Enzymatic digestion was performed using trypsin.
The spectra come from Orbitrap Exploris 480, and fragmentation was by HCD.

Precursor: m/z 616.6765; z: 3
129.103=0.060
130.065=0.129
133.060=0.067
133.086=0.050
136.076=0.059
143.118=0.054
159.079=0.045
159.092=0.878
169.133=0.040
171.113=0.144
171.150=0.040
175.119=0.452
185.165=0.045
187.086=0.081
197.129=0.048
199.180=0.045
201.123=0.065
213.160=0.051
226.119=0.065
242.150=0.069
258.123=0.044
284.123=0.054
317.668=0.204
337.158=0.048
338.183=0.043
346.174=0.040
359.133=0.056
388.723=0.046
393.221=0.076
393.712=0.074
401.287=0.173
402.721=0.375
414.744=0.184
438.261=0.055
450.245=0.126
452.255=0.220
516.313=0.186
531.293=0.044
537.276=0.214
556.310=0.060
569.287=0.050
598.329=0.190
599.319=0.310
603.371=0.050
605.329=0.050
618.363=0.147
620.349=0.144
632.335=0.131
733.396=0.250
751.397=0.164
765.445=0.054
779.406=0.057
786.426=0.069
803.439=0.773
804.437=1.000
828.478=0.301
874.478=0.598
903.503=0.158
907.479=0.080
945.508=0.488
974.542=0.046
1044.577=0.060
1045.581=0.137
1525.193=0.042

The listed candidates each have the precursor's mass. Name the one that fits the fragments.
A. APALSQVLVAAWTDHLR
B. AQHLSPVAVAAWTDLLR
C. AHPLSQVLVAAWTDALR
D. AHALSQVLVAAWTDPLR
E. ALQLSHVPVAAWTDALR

B, sequence AQHLSPVAVAAWTDLLR. Per candidate, the matched b and y ions number 1 for A, 18 for B, 3 for C, 2 for D and 1 for E.

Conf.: 0.99
Assignments: [(143.118, "VA-CO internal"), (159.092, "immonium W"), (169.133, "PV-CO internal"), (171.113, "VA internal"), (175.119, "y1"), (197.129, "PV internal"), (201.123, "LS internal"), (242.150, "AVA internal"), (258.123, "AW internal"), (317.668, "b6 2+"), (337.158, "b3"), (338.183, "HLS internal"), (393.221, "y6-H2O 2+"), (393.712, "b8-H2O 2+"), (401.287, "y3"), (402.721, "b8 2+"), (450.245, "b4"), (452.255, "b9 2+"), (516.313, "y4"), (537.276, "b5"), (733.396, "b7"), (786.426, "b8-H2O"), (803.439, "y6"), (804.437, "b8"), (874.478, "y7"), (903.503, "b9"), (945.508, "y8"), (974.542, "b10"), (1044.577, "y9"), (1045.581, "b11")]